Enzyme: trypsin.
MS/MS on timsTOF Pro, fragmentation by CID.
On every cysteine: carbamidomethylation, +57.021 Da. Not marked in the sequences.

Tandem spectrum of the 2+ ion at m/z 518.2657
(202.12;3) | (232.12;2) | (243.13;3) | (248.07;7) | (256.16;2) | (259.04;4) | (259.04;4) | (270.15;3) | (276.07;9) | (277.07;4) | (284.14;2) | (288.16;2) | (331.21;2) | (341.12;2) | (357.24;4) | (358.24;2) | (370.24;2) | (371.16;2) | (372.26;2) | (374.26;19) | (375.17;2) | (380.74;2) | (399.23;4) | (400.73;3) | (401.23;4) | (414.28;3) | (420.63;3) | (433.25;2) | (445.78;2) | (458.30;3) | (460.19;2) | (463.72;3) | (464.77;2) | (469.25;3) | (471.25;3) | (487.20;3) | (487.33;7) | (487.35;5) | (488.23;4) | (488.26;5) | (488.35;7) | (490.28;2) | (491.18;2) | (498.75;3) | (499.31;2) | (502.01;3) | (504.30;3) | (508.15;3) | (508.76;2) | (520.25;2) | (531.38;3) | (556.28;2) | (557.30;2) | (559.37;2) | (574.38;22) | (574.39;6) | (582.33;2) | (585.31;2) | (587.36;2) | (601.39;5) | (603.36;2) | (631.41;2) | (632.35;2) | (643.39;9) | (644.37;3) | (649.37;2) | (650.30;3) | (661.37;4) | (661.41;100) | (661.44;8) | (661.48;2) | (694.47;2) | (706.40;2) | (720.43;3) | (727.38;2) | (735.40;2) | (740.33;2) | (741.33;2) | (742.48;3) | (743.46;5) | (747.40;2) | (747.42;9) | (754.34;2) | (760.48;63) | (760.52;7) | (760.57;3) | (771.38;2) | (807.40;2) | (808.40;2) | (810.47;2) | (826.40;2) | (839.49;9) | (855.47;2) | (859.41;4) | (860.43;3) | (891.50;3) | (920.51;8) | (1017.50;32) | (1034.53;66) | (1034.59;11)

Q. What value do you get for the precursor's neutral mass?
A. Result 1034.517 Da; calc: (m/z − 1.00728) × 2.

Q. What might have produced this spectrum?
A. DCVSSIAKR 0.99

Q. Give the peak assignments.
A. 487.33 -> y4+ | 574.38 -> y5+ | 661.41 -> y6+ | 331.21 -> y6++ | 760.48 -> y7+ | 380.74 -> y7++ | 920.51 -> y8+ | 276.07 -> b2+ | 643.39 -> y6-H2O+ | 644.37 -> y6-NH3+ | 742.48 -> y7-H2O+ | 743.46 -> y7-NH3+ | 248.07 -> a2+

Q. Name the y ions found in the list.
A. y4, y5, y6, y7 and y8.

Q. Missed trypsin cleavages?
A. missed=1; after K8.